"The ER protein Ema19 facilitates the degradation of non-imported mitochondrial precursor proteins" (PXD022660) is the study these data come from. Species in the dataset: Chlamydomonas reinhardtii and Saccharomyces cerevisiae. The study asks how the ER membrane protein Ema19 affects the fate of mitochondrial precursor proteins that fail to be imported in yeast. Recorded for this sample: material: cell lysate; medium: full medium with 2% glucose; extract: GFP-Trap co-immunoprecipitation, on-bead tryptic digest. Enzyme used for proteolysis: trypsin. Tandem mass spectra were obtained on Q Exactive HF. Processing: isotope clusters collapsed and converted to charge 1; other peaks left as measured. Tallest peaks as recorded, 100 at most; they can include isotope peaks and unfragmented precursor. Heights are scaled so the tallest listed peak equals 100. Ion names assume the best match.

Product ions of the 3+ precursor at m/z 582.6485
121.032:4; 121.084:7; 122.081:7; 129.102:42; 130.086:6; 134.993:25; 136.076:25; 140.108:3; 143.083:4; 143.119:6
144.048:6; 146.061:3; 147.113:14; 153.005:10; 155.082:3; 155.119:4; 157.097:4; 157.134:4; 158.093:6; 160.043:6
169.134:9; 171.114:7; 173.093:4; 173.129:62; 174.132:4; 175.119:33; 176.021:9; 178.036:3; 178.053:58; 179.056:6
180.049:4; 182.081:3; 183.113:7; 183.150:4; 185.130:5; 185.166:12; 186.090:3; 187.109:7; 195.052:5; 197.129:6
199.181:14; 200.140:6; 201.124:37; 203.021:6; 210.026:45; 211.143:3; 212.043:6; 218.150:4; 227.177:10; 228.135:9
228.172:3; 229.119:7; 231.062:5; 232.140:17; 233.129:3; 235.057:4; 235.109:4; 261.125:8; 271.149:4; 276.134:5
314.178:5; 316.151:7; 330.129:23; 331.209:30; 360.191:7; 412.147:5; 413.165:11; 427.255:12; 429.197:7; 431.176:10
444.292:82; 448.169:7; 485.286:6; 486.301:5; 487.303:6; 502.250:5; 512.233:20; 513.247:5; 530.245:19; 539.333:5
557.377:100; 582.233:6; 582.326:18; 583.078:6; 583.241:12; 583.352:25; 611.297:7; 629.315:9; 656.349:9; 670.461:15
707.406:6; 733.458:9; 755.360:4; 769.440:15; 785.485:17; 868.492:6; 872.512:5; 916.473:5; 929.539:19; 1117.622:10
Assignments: 175.119 = y(1); 232.140 = y(2); 331.209 = y(3); 444.292 = y(4); 557.377 = y(5); 670.461 = y(6); 785.485 = y(7); 872.512 = y(8); 929.539 = y(9); 1117.622 = y(11); 201.124 = b(2); 316.151 = b(3); 431.176 = b(4); 530.245 = b(5); 629.315 = b(6); 158.093 = y(1)-NH3; 314.178 = y(3)-NH3; 183.113 = b(2)-H2O; 413.165 = b(4)-H2O; 512.233 = b(5)-H2O; 611.297 = b(6)-H2O; 173.129 = a(2); 502.250 = a(5); 129.102 = int VG-CO; 157.097 = int VG; 187.109 = int VS; 199.181 = int II-CO; 227.177 = int II; 229.119 = int DI; 231.062 = int DD; 330.129 = int VDD; 429.197 = int VDDV; 174.132 = a(2) isotope
Call: TVDDVVSTGSDIIIVGR
Match probability: 0.99
Runners-up: n/a
Mods: none
Chemical formula: C74H128N20O28
Theoretical neutral mass: 1744.9207 Da
Precursor mass error: +1.7 ppm
Share of listed intensity explained: 54%
Taxon: Saccharomyces cerevisiae
Residues whose order the peaks leave open: T1-V2, S7-T8